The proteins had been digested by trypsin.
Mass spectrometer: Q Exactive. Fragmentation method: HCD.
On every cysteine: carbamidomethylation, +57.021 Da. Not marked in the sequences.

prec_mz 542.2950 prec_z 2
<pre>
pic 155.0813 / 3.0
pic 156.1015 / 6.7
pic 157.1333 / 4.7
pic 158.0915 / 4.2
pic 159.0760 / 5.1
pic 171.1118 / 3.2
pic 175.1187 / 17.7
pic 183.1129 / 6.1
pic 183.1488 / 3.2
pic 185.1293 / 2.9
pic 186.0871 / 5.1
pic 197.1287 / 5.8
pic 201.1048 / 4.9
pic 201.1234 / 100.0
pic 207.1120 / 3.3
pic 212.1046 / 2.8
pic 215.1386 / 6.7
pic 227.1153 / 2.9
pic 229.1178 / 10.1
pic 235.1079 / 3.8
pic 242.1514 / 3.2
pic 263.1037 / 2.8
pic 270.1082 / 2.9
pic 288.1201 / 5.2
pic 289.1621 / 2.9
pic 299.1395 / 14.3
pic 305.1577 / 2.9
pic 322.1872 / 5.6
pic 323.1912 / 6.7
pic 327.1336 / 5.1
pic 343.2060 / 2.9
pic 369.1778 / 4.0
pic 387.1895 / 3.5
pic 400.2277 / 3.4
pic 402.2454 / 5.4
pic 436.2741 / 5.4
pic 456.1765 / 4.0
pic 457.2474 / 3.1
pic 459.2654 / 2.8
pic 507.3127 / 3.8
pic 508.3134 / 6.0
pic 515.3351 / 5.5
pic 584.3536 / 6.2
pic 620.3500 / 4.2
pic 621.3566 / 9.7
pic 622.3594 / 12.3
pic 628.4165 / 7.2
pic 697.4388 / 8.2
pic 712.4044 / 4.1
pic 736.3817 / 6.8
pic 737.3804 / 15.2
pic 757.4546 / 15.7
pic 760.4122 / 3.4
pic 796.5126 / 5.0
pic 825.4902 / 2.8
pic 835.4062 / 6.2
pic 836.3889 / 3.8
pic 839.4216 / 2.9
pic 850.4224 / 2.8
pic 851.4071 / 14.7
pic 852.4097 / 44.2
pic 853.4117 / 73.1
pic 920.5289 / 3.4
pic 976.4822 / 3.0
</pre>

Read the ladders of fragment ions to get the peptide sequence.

The neutral mass calculated from the precursor m/z 542.2950 and charge 2+ is 1082.575 Da.

y-ion series, C-terminus onward, starting at 19.018 (water plus a proton):
y1 175.1187: +156.1009 = R
y2 289.1621: +114.0434 = N
y3 402.2454: +113.0833 = L/I
y4 515.3351: +113.0897 = L/I
y5 628.4165: +113.0814 = L/I
y6 757.4546: +129.0381 = E
Delta mass, final y ion to intact peptide (MH+): 326.13 = perhaps Y + Y

b ions read from the N-terminal end; the starting point is a proton (1.007):
b2 327.1336: +326.1263 = perhaps Y + Y
b3 456.1765: +129.0429 = E

These steps get as far as (326.1263 Da)ELLLNR, leaving the gaps open. Read L as L or I.

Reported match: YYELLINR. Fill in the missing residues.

326.1263: YY, 326.127 by calculation
Calculated mass 1082.576 Da; observed 1082.575 Da.

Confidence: 0.99
Ion assignments: 158.0915 y1-NH3, 175.1187 y1, 289.1621 y2, 299.1395 a2, 327.1336 b2, 402.2454 y3, 456.1765 b3, 515.3351 y4, 628.4165 y5, 757.4546 y6